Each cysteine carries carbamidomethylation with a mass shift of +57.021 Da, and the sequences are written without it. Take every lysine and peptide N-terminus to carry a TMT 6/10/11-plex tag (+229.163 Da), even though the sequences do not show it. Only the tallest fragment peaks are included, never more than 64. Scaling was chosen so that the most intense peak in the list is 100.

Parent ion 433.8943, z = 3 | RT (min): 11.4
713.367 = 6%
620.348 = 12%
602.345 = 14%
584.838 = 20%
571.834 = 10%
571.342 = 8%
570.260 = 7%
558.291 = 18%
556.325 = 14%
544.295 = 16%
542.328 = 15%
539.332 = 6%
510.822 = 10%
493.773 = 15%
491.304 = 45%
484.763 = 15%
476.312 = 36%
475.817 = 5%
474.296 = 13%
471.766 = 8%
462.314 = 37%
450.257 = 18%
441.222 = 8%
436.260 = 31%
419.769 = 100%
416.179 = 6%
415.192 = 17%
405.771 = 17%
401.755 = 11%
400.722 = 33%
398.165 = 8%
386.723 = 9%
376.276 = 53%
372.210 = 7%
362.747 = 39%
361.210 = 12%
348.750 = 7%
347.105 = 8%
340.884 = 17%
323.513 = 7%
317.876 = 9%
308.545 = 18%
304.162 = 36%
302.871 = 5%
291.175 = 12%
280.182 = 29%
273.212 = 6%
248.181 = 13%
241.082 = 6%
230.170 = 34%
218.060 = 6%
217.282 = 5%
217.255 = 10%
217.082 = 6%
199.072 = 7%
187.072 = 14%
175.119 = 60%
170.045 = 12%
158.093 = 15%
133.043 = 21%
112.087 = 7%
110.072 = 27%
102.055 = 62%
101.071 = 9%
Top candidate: MIQQEHER
Estimated confidence: 99%
Modifications: only the fixed ones | Chemical formula: C51[13C]4H91N16[15N]O17S | Calculated mass: 1298.6604 Da | Cleavages seen: 6 of 7 | Protein: CLK4-associating serine/arginine rich protein (Clasrp, Q5HZB6) | Location: 595-602 | Protein's organism: Rattus norvegicus | Neutral mass: 1298.661 Da | Order taken from the database: none
Marked peaks: 102.055 = Imm-E | 175.119 = y1+ | 304.162 = y2+ | 230.170 = cleaved tag | 110.072 = Imm-H | 158.093 = y1-NH3+ | 474.296 = b2+ | 361.210 = b1+ | 101.071 = Imm-Q | 441.222 = y3+ | 112.087 = Imm-R-NH3 | 570.260 = y4+

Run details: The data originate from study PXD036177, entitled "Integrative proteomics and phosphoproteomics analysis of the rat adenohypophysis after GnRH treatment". The sample is from Rattus norvegicus. Sample details: material: adenohypophysis; multiplexed conditions: negative control and GnRH (gonadorelin) treated. Cleaved with trypsin. MS instrument: Q Exactive HF | fragmentation: HCD.